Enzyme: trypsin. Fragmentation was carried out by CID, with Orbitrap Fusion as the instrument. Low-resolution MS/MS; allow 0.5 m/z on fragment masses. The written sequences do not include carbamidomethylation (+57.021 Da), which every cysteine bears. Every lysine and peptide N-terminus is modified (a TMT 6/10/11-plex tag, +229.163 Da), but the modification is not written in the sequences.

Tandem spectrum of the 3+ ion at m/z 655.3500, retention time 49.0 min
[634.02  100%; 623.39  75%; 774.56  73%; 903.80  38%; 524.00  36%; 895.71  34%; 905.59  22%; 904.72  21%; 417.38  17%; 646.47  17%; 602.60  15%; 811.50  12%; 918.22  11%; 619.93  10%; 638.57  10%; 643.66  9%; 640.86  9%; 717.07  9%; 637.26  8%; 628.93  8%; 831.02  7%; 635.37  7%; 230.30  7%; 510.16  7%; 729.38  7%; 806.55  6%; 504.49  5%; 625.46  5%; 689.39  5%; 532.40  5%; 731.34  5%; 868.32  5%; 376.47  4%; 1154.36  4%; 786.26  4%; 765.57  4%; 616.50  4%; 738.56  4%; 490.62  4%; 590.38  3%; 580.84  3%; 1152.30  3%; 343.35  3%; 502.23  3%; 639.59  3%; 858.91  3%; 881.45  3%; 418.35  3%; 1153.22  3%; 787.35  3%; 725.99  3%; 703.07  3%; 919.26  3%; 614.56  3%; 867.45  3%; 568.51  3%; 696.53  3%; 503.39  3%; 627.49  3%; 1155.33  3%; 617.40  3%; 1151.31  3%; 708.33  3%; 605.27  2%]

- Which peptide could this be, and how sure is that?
  LCSVKPCEDIER (prob. 0.99)

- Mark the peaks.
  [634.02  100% [none]; 623.39  75% [none]; 774.56  73% [b9²⁺]; 903.80  38% [none]; 524.00  36% [b5²⁺]; 895.71  34% [b11²⁺]; 905.59  22% [none]; 904.72  21% [none]; 417.38  17% [y3]; 646.47  17% [none]; 602.60  15% [none]; 811.50  12% [y11²⁺]; 918.22  11% [y7]; 619.93  10% [none]; 638.57  10% [y8²⁺]; 643.66  9% [none]; 640.86  9% [none]; 717.07  9% [b8²⁺]; 637.26  8% [none]; 628.93  8% [none]; 831.02  7% [b10²⁺]; 635.37  7% [none]; 230.30  7% [none]; 510.16  7% [none]; 729.38  7% [none]; 806.55  6% [none]; 504.49  5% [none]; 625.46  5% [none]; 689.39  5% [b4]; 532.40  5% [y4]; 731.34  5% [y10²⁺]; 868.32  5% [none]; 376.47  4% [none]; 1154.36  4% [none]; 786.26  4% [none]; 765.57  4% [none]; 616.50  4% [none]; 738.56  4% [none]; 490.62  4% [none]; 590.38  3% [b3]; 580.84  3% [none]; 1152.30  3% [none]; 343.35  3% [b1]; 502.23  3% [none]; 639.59  3% [none]; 858.91  3% [none]; 881.45  3% [none]; 418.35  3% [y3 iso1]; 1153.22  3% [none]; 787.35  3% [none]; 725.99  3% [none]; 703.07  3% [none]; 919.26  3% [y7 iso1]; 614.56  3% [none]; 867.45  3% [none]; 568.51  3% [none]; 696.53  3% [none]; 503.39  3% [none]; 627.49  3% [none]; 1155.33  3% [none]; 617.40  3% [none]; 1151.31  3% [none]; 708.33  3% [none]; 605.27  2% [none]]

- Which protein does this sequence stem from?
  Arf-GAP with coiled-coil, ANK repeat and PH domain-containing protein 3 (ACAP3, Q96P50), residues 317 to 328.